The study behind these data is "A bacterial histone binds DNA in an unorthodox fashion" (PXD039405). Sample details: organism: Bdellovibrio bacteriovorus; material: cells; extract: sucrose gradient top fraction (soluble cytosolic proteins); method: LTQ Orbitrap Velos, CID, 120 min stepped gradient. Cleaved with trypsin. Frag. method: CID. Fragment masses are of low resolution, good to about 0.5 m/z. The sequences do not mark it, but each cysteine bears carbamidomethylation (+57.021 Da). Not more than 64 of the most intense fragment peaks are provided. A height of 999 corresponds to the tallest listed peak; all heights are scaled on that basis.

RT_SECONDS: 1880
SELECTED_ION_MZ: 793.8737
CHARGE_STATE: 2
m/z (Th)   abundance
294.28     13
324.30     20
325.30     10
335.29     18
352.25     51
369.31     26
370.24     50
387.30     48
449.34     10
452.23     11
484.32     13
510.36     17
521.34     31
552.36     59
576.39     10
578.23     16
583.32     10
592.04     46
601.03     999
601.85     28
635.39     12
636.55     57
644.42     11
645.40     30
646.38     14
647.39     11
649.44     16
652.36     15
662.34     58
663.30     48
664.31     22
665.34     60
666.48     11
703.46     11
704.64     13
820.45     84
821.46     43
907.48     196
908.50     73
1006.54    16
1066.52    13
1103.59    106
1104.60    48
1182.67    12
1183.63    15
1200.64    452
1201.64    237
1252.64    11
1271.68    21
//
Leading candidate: GSGNAPPVSGNQGETSK [very high]
Calculated monoisotopic mass: 1585.7332 Da | Precursor mass error: -0.2 ppm | Observed mass: 1585.733 Da | Stretches of unproven order: G1-N4, P7-V8, G10-Q12, G13-E14, T15-K17
Peak labels: y3 at 335.29, y5 at 521.34, y8 at 820.45, y9 at 907.48, y11 at 1103.59, y11^2 at 552.36, y12 at 1200.64, y12^2 at 601.03, y13 at 1271.68, y13^2 at 636.55, b5 at 387.30, b12 at 1066.52, b14 at 1252.64, y12-18^2 at 592.04, b5-18 at 369.31, b5-17 at 370.24, b8-18 at 662.34, y8 isotope at 821.46, y9 isotope at 908.50, y11 isotope at 1104.60, y12 isotope at 1201.64